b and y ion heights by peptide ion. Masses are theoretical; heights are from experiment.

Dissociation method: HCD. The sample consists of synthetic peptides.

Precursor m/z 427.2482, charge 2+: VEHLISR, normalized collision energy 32
175.119 16 y1
229.118 8 b2
262.151 15 y2
313.193 79 y5++
366.177 21 b3
375.235 52 y3
377.714 10 y6++
479.261 5 b4
488.319 100 y4
625.378 53 y5
754.421 17 y6

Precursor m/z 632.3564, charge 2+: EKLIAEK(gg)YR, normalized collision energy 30
175.119 14 y1
258.145 14 b2
338.182 6 y2
371.229 37 b3
484.313 10 b4
555.350 3 b5
567.835 10 y8++
580.320 16 y3
709.363 26 y4
780.400 100 y5
893.484 83 y6
1006.568 76 y7

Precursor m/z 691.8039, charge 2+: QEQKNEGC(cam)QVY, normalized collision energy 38
182.081 100 y1
258.108 43 b2
281.150 25 y2
386.167 15 b3
407.688 15 b7++
487.703 48 b8++
514.262 12 b4
814.369 22 b7
974.400 34 b8

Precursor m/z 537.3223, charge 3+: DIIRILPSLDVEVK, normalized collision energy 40
147.113 23 y1
229.118 29 b2
246.181 37 y2
249.655 22 b4++
306.197 3 b5++
342.202 3 b3
375.224 13 y3
443.748 10 y8++
454.782 2 b8++
474.292 19 y4
498.303 100 b4
589.319 21 y5
611.388 65 b5
691.424 6 y12++
702.403 11 y6
724.472 35 b6
789.435 17 y7
886.488 20 y8
908.556 14 b8
1136.667 4 b10

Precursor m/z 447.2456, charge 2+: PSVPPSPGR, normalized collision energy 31
175.119 5 y1
185.092 24 b2
257.143 8 y5++
284.160 8 b3
305.669 48 y6++
329.193 3 y3
381.213 2 b4
416.225 5 y4
478.266 2 b5
513.278 31 y5
610.331 100 y6
709.399 7 y7
796.431 13 y8

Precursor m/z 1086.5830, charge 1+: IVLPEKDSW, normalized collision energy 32
205.097 2 y1
213.160 19 b2
292.129 2 y2
326.244 5 b3
535.251 30 y4
664.294 6 y5
761.346 100 y6
795.461 9 b7
874.430 26 y7
882.493 8 b8

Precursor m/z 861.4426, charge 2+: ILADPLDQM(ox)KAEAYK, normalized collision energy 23
413.239 14 b4
655.326 100 y11++
712.840 14 y12++
748.359 43 y13++
1309.646 14 y11

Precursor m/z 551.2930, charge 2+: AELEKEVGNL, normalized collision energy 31
132.102 27 y1
201.087 100 b2
246.145 10 y2
303.166 7 y3
314.171 16 b3
402.235 5 y4
443.214 10 b4
451.253 3 y8++
531.277 2 y5
571.309 5 b5
659.372 32 y6
700.351 26 b6
788.415 36 y7
799.420 23 b7
856.441 22 b8
901.499 55 y8
970.484 12 b9

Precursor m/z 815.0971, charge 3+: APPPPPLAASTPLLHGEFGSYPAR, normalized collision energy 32
169.097 85 b2
175.119 8 y1
266.150 28 b3
343.209 9 y3
363.203 10 b4
506.272 5 y4
560.762 43 y10++
593.304 5 y5
617.304 6 y11++
650.326 14 y6
722.373 16 y13++
772.896 3 y14++
797.394 21 y7
816.412 3 y15++
851.931 6 y16++
887.450 9 y17++
926.437 12 y8
943.992 3 y18++
983.458 64 y9
992.518 27 y19++
1041.044 100 y20++
1089.571 64 y21++
1120.517 34 y10
1138.097 66 y22++
1233.601 7 y11
1346.685 2 y12
1443.738 27 y13
1544.786 6 y14
1631.818 7 y15
1702.855 6 y16
1773.892 3 y17
1886.976 1 y18
1984.029 5 y19

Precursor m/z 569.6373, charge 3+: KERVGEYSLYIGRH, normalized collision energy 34
156.077 24 y1
241.645 9 y4++
312.178 3 y2
323.177 16 y5++
350.193 7 b6++
369.199 68 y3
379.719 5 y6++
414.246 3 b3
431.725 13 b7++
475.241 23 b8++
482.283 84 y4
531.783 15 b9++
569.288 9 y9++
570.336 6 b5
613.314 5 b10++
645.347 100 y5
699.378 20 b6
725.383 3 y12++
758.431 24 y6
776.418 3 b13++
789.905 5 y13++
845.463 15 y7
862.442 10 b7
949.474 16 b8
1008.526 2 y8
1062.558 13 b9
1225.621 4 b10

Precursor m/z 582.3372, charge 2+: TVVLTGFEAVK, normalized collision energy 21
147.113 5 y1
201.123 88 b2
246.181 2 y2
300.192 47 b3
317.218 2 y3
413.276 14 b4
432.745 1 y8++
446.261 2 y4
482.279 17 y9++
514.324 9 b5
531.813 1 y10++
593.329 4 y5
650.351 33 y6
751.398 57 y7
864.483 54 y8
918.493 1 b9
963.551 100 y9
1017.562 1 b10

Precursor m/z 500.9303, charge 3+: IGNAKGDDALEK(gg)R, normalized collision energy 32
171.113 11 b2
175.119 12 y1
285.156 5 b3
330.195 8 y4++
356.193 4 b4
365.714 1 y5++
386.185 5 b8++
417.257 36 y2
421.704 2 b9++
484.288 2 b5
546.299 87 y3
573.299 23 y9++
608.818 17 y10++
656.336 4 b7
659.383 34 y4
665.839 33 y11++
694.350 100 y12++
730.421 13 y5
771.363 15 b8
842.400 30 b9
845.448 7 y6
955.484 2 b10
960.474 7 y7
1017.496 34 y8
1145.591 3 y9

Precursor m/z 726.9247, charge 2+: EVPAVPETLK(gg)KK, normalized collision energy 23
229.118 3 b2
397.208 5 b4
479.290 2 y7++
496.277 12 b5
528.824 1 y8++
612.869 100 y10++
662.403 2 y11++
957.573 39 y7
1056.641 2 y8
1127.678 2 y9
1224.731 6 y10

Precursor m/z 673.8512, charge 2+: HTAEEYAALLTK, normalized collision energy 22
147.113 12 y1
239.114 100 b2
248.160 30 y2
310.151 8 b3
361.245 14 y3
437.190 5 b8++
439.194 8 b4
474.329 6 y4
493.733 9 b9++
545.366 5 y5
550.275 6 b10++
568.236 8 b5
600.798 9 b11++
605.322 6 y11++
616.403 6 y6
731.299 4 b6
779.466 8 y7
802.337 4 b7
873.374 9 b8
908.509 8 y8
986.458 13 b9
1037.551 9 y9
1099.542 11 b10
1108.589 56 y10
1200.589 4 b11
1209.636 27 y11